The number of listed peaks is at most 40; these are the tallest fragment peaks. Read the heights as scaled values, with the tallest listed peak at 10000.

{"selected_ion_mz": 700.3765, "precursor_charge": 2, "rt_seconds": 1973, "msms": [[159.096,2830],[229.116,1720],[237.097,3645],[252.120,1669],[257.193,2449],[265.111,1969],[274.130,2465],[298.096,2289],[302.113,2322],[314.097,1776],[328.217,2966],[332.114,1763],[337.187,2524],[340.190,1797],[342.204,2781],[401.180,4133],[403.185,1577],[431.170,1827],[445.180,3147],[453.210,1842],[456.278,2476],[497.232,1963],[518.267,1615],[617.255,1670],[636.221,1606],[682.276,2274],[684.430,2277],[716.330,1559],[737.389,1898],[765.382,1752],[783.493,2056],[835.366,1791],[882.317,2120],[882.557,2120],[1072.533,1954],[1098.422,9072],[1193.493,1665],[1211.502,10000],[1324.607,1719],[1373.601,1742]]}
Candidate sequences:
#1 DTDWVVVKEPVI, probability 0.90
Chemical formula: C65H102N14O20
Monoisotopic mass: 1398.7395 Da
Precursor error: -0.7 ppm
Intensity explained: 18%
Protein: Phosphatidylinositol 4-kinase type 2-alpha (PI4K2A, Q9BTU6)
Protein positions: 329-340
Organism: Homo sapiens
Order not shown by the fragments: D1-D3, V7-E9, P10-I12
Annotation: b3-H2O+ at 314.097; y3+ at 328.217; b3+ at 332.114; b5+ at 617.255; y6+ at 684.430; b6+ at 716.330; y7+ at 783.493; y8+ at 882.557; b9+ at 1072.533

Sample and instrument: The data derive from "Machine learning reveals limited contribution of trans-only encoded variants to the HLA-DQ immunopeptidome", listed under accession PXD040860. In terms of species, the sample is from Homo sapiens. Data were acquired on peptides that had not been treated with a protease. The experiment used TripleTOF 5600 as its mass spectrometer.